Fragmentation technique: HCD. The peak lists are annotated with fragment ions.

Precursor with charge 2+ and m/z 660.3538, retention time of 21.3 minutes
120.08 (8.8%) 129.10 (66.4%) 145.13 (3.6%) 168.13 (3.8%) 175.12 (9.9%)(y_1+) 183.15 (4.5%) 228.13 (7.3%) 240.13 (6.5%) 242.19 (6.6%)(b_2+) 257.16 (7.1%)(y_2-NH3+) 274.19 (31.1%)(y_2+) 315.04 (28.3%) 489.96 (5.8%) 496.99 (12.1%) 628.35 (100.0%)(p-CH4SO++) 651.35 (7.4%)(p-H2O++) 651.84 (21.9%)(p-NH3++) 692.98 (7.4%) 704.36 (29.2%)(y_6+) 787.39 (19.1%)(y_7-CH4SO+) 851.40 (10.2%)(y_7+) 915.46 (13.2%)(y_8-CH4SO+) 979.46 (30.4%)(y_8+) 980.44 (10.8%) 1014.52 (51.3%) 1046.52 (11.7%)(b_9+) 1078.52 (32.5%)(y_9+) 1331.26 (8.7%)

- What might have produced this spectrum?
  KIVQM[+15.9949]TEAEVR
P(correct): 99%

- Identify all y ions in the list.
  y1, y2, y6, y7, y8 and y9.

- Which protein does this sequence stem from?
  Serine/threonine-protein phosphatase PP1-beta catalytic subunit (PPP1CB, P62140), residues 25 to 35.

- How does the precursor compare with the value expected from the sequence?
  The deviation from the calculated m/z of 660.3530 is +1.2 ppm.

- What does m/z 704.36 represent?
  mz=704.36; ion=y_6+; description=the last 6 residues (TEAEVR), charge 1+